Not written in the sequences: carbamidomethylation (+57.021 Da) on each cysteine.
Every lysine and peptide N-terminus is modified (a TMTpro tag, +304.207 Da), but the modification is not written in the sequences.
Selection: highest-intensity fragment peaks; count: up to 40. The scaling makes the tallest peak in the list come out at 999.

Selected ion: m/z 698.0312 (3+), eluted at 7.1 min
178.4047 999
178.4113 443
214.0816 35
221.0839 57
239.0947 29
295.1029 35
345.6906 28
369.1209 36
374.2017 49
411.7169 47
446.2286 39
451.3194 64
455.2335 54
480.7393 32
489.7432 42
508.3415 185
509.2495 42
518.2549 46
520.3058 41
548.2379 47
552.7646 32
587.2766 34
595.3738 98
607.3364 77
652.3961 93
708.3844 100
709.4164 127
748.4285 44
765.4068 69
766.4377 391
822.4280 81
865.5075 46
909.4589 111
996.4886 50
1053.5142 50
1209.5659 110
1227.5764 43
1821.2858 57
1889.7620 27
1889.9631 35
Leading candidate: TNSTGGSSGSSVGGGSGK
Reliability: near certain
Other possibilities: none in contention
Matched intensity: 44% | Backbone bonds with an ion: 15 of 17 | Protein: ELKS/Rab6-interacting/CAST family member 1 (ERC1, Q8IUD2) | Residues: 35-52 | Taxon: Homo sapiens | Measured neutral mass: 2091.072 Da
Labelled peaks:
ion	m/z
y1	451.3194
y2	508.3415
b2	520.3058
y3	595.3738
b3	607.3364
y4	652.3961
b4	708.3844
y5	709.4164
y6-H2O	748.4285
b5	765.4068
y6	766.4377
b6	822.4280
y7	865.5075
b7	909.4589
b8	996.4886
b9	1053.5142
b11-H2O	1209.5659
b11	1227.5764

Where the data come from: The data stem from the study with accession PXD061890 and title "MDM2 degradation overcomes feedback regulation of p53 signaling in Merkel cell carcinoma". Organism(s): Homo sapiens. The protein sample was treated with trypsin for digestion. Instrument = Orbitrap Fusion Lumos; fragmentation = HCD.